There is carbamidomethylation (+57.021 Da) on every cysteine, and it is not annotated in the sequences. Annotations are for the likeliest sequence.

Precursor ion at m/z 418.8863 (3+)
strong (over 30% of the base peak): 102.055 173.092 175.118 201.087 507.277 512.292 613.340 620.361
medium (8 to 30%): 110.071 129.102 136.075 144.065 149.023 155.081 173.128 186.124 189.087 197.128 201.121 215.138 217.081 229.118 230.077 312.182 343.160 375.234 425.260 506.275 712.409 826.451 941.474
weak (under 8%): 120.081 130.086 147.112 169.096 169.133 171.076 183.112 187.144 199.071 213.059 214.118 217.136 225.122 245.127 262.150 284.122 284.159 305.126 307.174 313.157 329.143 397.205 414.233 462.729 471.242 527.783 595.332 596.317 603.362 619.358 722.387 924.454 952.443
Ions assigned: y(1) 175.12, y(3) 425.26, y(4) 512.29, y(5) 613.34, y(5)++ 307.17, y(6) 712.41, y(7) 826.45, y(8) 941.47, y(8)++ 471.24, y(9)++ 527.78, b(2) 201.09, y(5)-H2O 595.33, y(5)-NH3 596.32, y(8)-NH3 924.45, y(8)-NH3++ 462.73, a(2) 173.09, TS-H2O internal 171.08, VT-CO internal 173.13, VT-H2O internal 183.11, NV-CO internal 186.12, TS internal 189.09, VT internal 201.12, NV internal 214.12, LD internal 229.12, DN internal 230.08, DNV internal 329.14, LDN internal 343.16, Imm-E 102.06, Imm-H 110.07
Match: AELDNVTSLHR (99%)
Modified residues: none; Backbone bonds with an ion: 8 of 10; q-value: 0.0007; From protein: RB1-inducible coiled-coil protein 1 (Rb1cc1, Q9ESK9); Precursor neutral mass: 1253.637 Da

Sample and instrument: Species in the dataset: Mus musculus and Rattus norvegicus. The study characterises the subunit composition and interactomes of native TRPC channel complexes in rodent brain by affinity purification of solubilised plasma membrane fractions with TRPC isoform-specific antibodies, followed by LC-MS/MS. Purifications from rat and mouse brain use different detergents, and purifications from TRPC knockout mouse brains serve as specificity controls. Protein digestion was performed with trypsin.